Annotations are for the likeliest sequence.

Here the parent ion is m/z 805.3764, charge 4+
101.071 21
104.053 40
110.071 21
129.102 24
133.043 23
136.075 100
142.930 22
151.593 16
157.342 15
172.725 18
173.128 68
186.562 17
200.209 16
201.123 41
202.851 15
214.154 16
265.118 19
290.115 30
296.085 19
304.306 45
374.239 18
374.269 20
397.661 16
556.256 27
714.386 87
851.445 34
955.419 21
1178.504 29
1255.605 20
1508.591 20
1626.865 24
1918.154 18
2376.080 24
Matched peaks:
Q immonium 101.071
M immonium 104.053
H immonium 110.071
b3 290.115
PETLD internal 556.256
y6 714.386
y7 851.445
b11 1178.504
y11 1255.605
Ranked matches: {"AAM[Oxidation]FPETLDEGMQIPSTQFDAAHPTNVQR": 0.60}

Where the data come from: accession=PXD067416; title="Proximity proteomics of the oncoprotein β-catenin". Sample origin: Homo sapiens. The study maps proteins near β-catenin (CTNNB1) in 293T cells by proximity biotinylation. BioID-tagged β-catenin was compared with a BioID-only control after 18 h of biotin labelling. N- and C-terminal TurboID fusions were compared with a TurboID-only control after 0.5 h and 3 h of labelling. Recorded for this sample: strain: HEK293T; material: cells, streptavidin pull-down of biotinylated proteins; treatment: biotin; dose: 500 µM biotin; time: 0.5 h biotin labelling; medium: DMEM with 10% fetal bovine serum. The protein sample was treated with trypsin for digestion. The fragmentation method was HCD, and the measurements were made on LTQ Orbitrap Velos.